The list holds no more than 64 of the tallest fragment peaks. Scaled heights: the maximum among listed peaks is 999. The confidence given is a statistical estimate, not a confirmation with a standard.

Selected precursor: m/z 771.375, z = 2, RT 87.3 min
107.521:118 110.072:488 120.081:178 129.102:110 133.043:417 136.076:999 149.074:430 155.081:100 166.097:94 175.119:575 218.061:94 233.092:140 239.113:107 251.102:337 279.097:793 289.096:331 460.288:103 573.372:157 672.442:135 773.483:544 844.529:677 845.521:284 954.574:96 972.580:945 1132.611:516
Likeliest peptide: YDMC[Carbamidomethyl]GAATVLSVVR - 99%
Elemental formula: C65H108N18O21S2
Calculated mass: 1540.7378 Da
Share of listed intensity explained: 77%
Backbone bonds with an ion: 9 of 13
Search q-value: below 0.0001
Order not shown by the fragments: Y1-D2, G5-A6, S11-V13
Peak annotations: 133.04 [imm C(cam)], 136.08 [imm Y], 175.12 [y1], 218.06 [int. C[Carbamidomethyl]G], 251.10 [a2], 279.10 [b2], 289.10 [int. C[Carbamidomethyl]GA], 460.29 [y4], 573.37 [y5], 672.44 [y6], 773.48 [y7], 844.53 [y8], 954.57 [y10-18], 972.58 [y10], 1132.61 [y11]

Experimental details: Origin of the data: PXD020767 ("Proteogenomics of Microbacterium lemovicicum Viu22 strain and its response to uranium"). The sample was taken from Microbacterium sp. LEw-1055. Recorded for this sample: strain: Viu22. Proteolytic enzyme: trypsin. For these measurements the instrument was Q Exactive HF.